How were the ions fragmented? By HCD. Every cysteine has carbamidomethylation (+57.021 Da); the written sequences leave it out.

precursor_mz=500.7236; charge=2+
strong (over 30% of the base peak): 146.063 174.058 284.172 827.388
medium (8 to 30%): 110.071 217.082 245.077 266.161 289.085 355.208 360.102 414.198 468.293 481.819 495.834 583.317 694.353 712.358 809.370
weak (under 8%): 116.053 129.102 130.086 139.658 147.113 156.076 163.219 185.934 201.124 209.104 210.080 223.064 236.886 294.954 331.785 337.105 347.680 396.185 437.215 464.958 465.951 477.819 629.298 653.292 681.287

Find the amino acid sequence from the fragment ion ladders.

A neutral mass of 999.433 Da follows from the precursor at m/z 500.7236 with charge 2+.

y ladder as read from the C-terminus, with water plus a proton (19.018) as the base:
y1 147.113: +128.095 = K
y2 284.172: +137.059 = H
y3 355.208: +71.036 = A
y4 468.293: +113.085 = L/I
y5 583.317: +115.024 = D
y6 712.358: +129.041 = E
y7 827.388: +115.030 = D
Last y ion to MH+: 173.05 = M with the terminal +42.01

b ladder as read from the N-terminus, with a proton (1.007) as the base:
b1 174.058: +173.051 = M with the terminal +42.01
b2 289.085: +115.027 = D

The spectrum matches [Acetyl]-MDEDIAHK, whose calculated mass is 999.433 Da. The steps do not tell L from I, so the letters chosen there are not shown by the ladders.

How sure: 99%
Ion assignments: 827.388 is y7+, 146.063 is a1+, 174.058 is b1+, 284.172 is y2+, 583.317 is y5+, 712.358 is y6+, 360.102 is DED internal, 266.161 is y2-H2O+, 355.208 is y3+, 110.071 is immonium H, 245.077 is DE internal, 414.198 is y7++, 468.293 is y4+, 217.082 is DE-CO internal, 694.353 is y6-H2O+, 289.085 is b2+, 209.104 is AH internal, 347.680 is y6-H2O++, 147.113 is y1+, 130.086 is y1-NH3+, 129.102 is y1-H2O+, 437.215 is DIAH internal